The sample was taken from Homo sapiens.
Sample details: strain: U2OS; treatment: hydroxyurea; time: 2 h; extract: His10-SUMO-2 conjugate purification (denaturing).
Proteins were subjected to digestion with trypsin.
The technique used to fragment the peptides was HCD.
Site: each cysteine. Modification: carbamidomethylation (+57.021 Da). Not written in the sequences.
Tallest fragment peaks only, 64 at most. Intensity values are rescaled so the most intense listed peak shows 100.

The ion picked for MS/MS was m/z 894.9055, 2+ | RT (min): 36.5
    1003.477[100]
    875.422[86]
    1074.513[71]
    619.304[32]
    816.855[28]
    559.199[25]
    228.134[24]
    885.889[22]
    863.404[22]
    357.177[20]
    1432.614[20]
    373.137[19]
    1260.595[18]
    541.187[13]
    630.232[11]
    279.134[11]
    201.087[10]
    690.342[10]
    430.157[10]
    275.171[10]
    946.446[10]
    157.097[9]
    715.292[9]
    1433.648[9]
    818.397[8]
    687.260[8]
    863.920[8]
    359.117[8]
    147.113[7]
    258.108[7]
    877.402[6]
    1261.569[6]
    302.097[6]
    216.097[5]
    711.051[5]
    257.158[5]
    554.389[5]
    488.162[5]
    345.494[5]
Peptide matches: {"[Carbamyl]-LAEGDGEAGAGGAASQEQK": "very high"}
Calculated monoisotopic mass: 1787.7922 Da; Error: +2.4 ppm; Protein: Ras-responsive element-binding protein 1 (RREB1, Q92766); Protein positions: 1374-1392; Order not fixed by the main ion series: G4-D5, G6-E7, G9-A10, G12-A13, S15-E17
Fragment assignments: 147.113 is y1 | 275.171 is y2 | 619.304 is y5 | 690.342 is y6 | 818.397 is y8 | 875.422 is y9 | 1003.477 is y11 | 1074.513 is y12 | 1260.595 is y14 | 1432.614 is y16 | 816.855 is y18++ | 157.097 is b1 | 228.134 is b2 | 357.177 is b3 | 715.292 is b7 | 885.889 is p-H2O++ | 201.087 is internal AE | 216.097 is internal SQ | 258.108 is internal QE | 302.097 is internal EGD | 359.117 is internal EGDG | 373.137 is internal AEGD